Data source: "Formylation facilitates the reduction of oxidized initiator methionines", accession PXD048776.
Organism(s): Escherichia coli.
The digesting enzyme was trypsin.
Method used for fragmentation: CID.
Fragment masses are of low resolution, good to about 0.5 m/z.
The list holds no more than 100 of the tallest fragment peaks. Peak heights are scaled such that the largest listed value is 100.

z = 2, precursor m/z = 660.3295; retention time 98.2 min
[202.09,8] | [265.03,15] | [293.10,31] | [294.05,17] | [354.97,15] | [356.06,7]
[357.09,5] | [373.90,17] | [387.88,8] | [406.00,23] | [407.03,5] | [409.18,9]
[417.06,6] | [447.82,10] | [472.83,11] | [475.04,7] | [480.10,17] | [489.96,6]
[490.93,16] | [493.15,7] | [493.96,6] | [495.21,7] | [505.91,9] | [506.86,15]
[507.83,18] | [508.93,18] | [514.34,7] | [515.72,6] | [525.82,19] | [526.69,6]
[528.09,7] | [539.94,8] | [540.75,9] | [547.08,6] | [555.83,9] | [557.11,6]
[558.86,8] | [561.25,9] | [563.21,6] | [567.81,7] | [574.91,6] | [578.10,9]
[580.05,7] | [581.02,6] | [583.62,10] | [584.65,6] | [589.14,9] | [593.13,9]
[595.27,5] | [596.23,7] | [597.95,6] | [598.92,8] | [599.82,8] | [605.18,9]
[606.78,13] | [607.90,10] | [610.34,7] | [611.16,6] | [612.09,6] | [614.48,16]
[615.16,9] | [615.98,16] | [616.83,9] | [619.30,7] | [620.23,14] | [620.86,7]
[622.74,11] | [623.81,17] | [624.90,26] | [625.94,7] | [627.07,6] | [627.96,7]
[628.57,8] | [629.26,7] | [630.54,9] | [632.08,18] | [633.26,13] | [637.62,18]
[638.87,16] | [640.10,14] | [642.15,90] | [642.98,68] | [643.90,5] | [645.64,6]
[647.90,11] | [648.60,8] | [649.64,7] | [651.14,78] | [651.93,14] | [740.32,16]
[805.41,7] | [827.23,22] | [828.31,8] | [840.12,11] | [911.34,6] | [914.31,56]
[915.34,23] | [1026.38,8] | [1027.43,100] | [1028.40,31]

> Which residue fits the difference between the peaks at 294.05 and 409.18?
For a gap of 115.13, the match is aspartate (D), with residue mass 115.03.

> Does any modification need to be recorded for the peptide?
No modifications to list.

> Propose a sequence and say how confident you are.
YELSSFIADFK, 0.99

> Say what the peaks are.
294.05 (y2) | 409.18 (y3) | 480.10 (y4) | 593.13 (y5) | 740.32 (y6) | 827.23 (y7) | 914.31 (y8) | 1027.43 (y9) | 293.10 (b2) | 406.00 (b3) | 493.15 (b4) | 580.05 (b5) | 911.34 (b8) | 1026.38 (b9) | 475.04 (b4-18) | 265.03 (a2) | 651.14 (parent-18^2) | 407.03 (b3 M+1) | 828.31 (y7 M+1) | 915.34 (y8 M+1) | 1028.40 (y9 M+1)

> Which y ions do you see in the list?
y2, y3, y4, y5, y6, y7, y8 and y9.

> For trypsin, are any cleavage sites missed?
No site was missed.

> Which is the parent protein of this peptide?
Nickel/cobalt homeostasis protein RcnB (rcnB, P64534), residues 37 to 47.